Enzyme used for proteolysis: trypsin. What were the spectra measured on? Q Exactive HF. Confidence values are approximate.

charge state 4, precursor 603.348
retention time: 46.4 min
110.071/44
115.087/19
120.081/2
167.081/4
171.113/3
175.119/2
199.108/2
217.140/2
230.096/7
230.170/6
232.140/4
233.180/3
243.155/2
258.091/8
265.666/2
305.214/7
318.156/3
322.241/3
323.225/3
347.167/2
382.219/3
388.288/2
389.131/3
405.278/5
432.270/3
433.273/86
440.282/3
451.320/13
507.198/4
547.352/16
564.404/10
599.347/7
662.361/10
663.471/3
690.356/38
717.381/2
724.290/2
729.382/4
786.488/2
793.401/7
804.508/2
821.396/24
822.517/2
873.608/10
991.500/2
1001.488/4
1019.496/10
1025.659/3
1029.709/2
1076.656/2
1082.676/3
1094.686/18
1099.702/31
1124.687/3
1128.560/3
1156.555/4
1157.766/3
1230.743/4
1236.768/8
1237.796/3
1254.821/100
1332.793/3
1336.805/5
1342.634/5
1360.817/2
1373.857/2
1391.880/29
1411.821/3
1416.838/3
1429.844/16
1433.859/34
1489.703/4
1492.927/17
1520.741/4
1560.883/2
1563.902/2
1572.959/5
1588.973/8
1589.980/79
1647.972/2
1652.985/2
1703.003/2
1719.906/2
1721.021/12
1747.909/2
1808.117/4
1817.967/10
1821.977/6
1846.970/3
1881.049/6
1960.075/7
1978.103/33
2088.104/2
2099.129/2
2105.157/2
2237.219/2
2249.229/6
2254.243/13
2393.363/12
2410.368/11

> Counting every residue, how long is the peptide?
Residues: 15.

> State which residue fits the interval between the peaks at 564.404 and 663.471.
Measured gap 99.067 versus residue mass 99.068: a match to valine (V).

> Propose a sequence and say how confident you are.
(+304.21)-QPC(+57.02)MPTHPQRPLVLK(+304.21)
Estimated probability: 99%

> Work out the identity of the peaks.
110.07 -> immonium H, 171.11 -> int. PT-CO, 199.11 -> int. PT, 230.10 -> int. PC(+57.02)-CO, 258.09 -> int. PC(+57.02), 305.21 -> tag ion, 382.22 -> int. PQR, 389.13 -> int. PC(+57.02)M, 405.28 -> a1, 433.27 -> b1, 451.32 -> y1, 564.40 -> y2, 662.36 -> a3, 663.47 -> y3, 690.36 -> b3, 717.38 -> int. PTHPQR, 724.29 -> int. PC(+57.02)MPTH, 786.49 -> y11-H2O++, 793.40 -> a4, 821.40 -> b4, 873.61 -> y5, 991.50 -> a6, 1001.49 -> b6-H2O, 1019.50 -> b6, 1029.71 -> y6, 1128.56 -> a7, 1156.56 -> b7, 1157.77 -> y7, 1237.80 -> y8-NH3, 1254.82 -> y8, 1391.88 -> y9, 1492.93 -> y10, 1520.74 -> b10-NH3, 1572.96 -> y11-NH3, 1589.98 -> y11, 1703.00 -> y12-H2O, 1719.91 -> a12, 1721.02 -> y12, 1747.91 -> b12, 1846.97 -> b13, 1881.05 -> y13, 1978.10 -> y14, 2410.37 -> precursor

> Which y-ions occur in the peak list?
y1, y2, y3, y5, y6, y7, y8, y9, y10, y11, y12, y13 and y14.

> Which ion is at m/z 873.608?
mz=873.608; ion=y5; description=the last 5 residues (PLVLK), charge 1+

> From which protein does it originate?
Signal transducer and activator of transcription (Stat1, F1M9D6), residues 322 to 336.

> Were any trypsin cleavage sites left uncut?
Missed cleavages: none.